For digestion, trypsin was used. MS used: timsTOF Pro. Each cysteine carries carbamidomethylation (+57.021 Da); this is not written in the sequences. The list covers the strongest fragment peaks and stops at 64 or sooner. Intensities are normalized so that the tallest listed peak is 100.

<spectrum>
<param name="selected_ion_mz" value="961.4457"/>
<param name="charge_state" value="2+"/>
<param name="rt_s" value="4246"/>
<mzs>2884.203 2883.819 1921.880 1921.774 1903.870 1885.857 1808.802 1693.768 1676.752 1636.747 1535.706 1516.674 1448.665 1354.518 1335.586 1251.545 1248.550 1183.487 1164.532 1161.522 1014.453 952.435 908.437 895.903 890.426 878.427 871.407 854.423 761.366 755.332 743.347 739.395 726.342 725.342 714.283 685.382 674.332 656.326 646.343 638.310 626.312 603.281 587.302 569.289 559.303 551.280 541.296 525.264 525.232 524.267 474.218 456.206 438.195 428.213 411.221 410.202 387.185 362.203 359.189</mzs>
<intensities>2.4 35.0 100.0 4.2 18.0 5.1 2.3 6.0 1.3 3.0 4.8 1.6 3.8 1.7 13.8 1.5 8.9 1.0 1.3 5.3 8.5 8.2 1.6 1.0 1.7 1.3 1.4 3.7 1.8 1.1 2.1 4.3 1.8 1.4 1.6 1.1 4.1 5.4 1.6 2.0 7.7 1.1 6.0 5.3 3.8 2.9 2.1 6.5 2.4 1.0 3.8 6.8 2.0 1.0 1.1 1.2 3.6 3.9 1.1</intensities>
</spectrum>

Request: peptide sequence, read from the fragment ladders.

With a charge of 2+, the precursor at m/z 961.4457 amounts to 1920.877 Da as a neutral molecule.

For the y series, read from the C-terminus and start from water plus a proton (19.018):
y 362.203: +343.185 = unidentified residues
y 525.264: +163.061 = Y
y 626.312: +101.048 = T
y 739.395: +113.083 = L/I
y 854.423: +115.028 = D
y 1014.453: +160.030 = C(+57.02)
y 1161.522: +147.069 = F
y 1248.550: +87.028 = S
y 1335.586: +87.036 = S
y 1448.665: +113.079 = L/I
y 1535.706: +87.041 = S
y 1636.747: +101.041 = T
y 1693.768: +57.021 = G
y 1808.802: +115.034 = D
Last y ion to MH+: 113.08 = L/I

b series read N-terminus first; origin at a proton (1.007):
b 387.185: +386.178 = unidentified residues
b 474.218: +87.033 = S
b 587.302: +113.084 = L/I
b 674.332: +87.030 = S
b 761.366: +87.034 = S
b 908.437: +147.071 = F
b 1183.487: +275.050 = possibly C(+57.02) + D

Result: LDGTSLSSFCDLTY[343.185 Da], incomplete where a mass is shown. L stands for leucine or isoleucine, which have the same mass.

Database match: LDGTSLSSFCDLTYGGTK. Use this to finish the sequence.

- GGTK: calculated 343.186, observed 343.185
Calculated mass 1920.878 Da; observed 1920.877 Da.

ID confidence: very high
Fragment matches:
359.189  a4
362.203  y4
387.185  b4
456.206  b5-H2O
474.218  b5
525.264  y5
559.303  a6
569.289  b6-H2O
587.302  b6
626.312  y6
646.343  a7
656.326  b7-H2O
674.332  b7
739.395  y7
743.347  b8-H2O
761.366  b8
854.423  y8
890.426  b9-H2O
895.903  y17-H2O++
908.437  b9
952.435  p-H2O++
1014.453  y9
1161.522  y10
1183.487  b11
1248.550  y11
1335.586  y12
1448.665  y13
1535.706  y14
1636.747  y15
1676.752  y16-NH3
1693.768  y16
1808.802  y17
1921.880  p